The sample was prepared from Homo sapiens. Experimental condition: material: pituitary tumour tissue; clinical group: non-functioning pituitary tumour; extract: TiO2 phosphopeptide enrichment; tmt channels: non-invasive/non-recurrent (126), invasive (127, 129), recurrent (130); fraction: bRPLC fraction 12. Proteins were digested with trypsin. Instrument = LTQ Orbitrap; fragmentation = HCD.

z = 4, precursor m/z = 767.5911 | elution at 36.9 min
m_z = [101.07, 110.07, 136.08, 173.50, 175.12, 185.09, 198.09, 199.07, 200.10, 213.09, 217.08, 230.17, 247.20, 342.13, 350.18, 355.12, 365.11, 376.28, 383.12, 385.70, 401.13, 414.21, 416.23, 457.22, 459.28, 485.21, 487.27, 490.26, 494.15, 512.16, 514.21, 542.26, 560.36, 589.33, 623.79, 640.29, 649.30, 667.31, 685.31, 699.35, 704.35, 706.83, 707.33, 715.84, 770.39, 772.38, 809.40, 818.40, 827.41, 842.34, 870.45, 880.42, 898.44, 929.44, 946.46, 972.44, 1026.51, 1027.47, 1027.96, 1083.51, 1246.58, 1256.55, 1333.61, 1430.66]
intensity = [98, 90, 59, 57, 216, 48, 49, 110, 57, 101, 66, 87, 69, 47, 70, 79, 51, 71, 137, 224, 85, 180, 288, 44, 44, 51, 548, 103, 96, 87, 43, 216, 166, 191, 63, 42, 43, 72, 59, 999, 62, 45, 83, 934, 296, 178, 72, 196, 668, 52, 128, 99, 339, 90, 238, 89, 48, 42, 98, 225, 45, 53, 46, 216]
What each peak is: [(175.12, "y1"), (490.26, "y4"), (589.33, "y5"), (704.35, "y6"), (818.40, "y7"), (946.46, "y8"), (1083.51, "y9"), (542.26, "y9^2+"), (1246.58, "y10"), (623.79, "y10^2+"), (1333.61, "y11"), (667.31, "y11^2+"), (1430.66, "y12"), (715.84, "y12^2+"), (772.38, "y13^2+"), (880.42, "y15^2+"), (416.23, "b2"), (487.27, "b3"), (699.35, "b5"), (770.39, "b6"), (827.41, "b7"), (898.44, "b8"), (1026.51, "b9"), (929.44, "y8-17"), (706.83, "y12-18^2+"), (707.33, "y12-17^2+"), (972.44, "y17-98^2+"), (809.40, "b7-18"), (459.28, "a3"), (870.45, "a8"), (185.09, "int PS"), (199.07, "int SE-18"), (200.10, "int AQ"), (213.09, "int PD"), (217.08, "int SE"), (485.21, "int PSYH"), (101.07, "imm Q"), (110.07, "imm H"), (136.08, "imm Y"), (230.17, "cleaved tag")]
Call: (+229.16)-ADAPDAGAQS(+79.97)DSELPSYHQNDVSLDR [likely]; else (+229.16)-ADAPDAGAQSDS(+79.97)ELPSYHQNDVSLDR [unlikely]
Source protein: Golgi-specific brefeldin A-resistance guanine nucleotide exchange factor 1 (GBF1, Q92538) | Position in protein: 1290-1315 | Neutral mass: 3066.335 Da